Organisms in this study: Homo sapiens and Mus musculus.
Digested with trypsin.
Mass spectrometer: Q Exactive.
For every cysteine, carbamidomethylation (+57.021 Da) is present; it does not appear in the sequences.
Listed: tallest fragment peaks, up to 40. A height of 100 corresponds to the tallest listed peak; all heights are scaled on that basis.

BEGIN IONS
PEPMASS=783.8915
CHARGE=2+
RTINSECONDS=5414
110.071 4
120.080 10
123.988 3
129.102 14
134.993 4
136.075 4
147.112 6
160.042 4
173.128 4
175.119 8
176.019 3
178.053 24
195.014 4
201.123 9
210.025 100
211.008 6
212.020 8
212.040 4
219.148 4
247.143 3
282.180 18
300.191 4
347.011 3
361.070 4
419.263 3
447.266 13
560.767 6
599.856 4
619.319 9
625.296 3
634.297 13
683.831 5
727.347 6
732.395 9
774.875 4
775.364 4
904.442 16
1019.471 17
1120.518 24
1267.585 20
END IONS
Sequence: LSVFTDGDLGDSGKR 99%
Mods: none | Chemical formula: C66H107N19O25 | Theoretical neutral mass: 1565.7686 Da | Mass error: -0.1 ppm | Cleavage: one end was not made by the enzyme | Residues the ladder does not order: G7-D8, G10-D11, S12-K14
Fragment assignments:
- immonium F, 120.08
- a2, 173.13
- y1, 175.12
- b2, 201.12
- internal-VF-CO, 219.15
- internal-VF, 247.14
- b3-H2O, 282.18
- b3, 300.19
- y11++, 560.77
- y6, 619.32
- y12-H2O++, 625.30
- y12++, 634.30
- y13++, 683.83
- y14++, 727.35
- y7, 732.40
- precursor-H2O++, 774.88
- y9, 904.44
- y10, 1019.47
- b11, 1120.52
- y12, 1267.59